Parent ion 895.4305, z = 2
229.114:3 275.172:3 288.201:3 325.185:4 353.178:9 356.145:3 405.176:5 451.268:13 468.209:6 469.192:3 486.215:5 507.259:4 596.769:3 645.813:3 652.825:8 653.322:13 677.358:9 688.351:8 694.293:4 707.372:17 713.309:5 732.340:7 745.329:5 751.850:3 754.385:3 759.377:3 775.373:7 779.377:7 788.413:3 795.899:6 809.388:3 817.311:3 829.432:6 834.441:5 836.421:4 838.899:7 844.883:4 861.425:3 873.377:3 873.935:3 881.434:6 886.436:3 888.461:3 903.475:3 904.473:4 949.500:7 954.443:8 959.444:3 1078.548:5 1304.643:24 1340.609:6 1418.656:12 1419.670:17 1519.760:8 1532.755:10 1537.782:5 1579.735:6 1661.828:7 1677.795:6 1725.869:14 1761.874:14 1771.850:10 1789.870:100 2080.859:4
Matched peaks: 275.172 is y2, 507.259 is y4, 707.372 is y6, 836.421 is y7, 949.500 is y8, 1078.548 is y9, 1304.643 is y11, 652.825 is y11^2, 1419.670 is y12, 1532.755 is y13, 486.215 is b4, 954.443 is b8, 353.178 is b3-H2O, 468.209 is b4-H2O, 469.192 is b4-NH3, 356.145 is internal-PEE, 653.322 is y11^2 13C
Peptide call: EQLDPEELETVTMQK
Reliability: 0.99
Mods: none
Chemical formula: C75H124N18O30S
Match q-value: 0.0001
Precursor neutral mass: 1788.846 Da
Order taken from the database: E1-Q2, P5-E6, T10-V11, T12-M13, Q14-K15

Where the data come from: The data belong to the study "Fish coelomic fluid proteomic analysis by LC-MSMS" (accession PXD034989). enzyme=trypsin. Spectrometer: timsTOF Pro.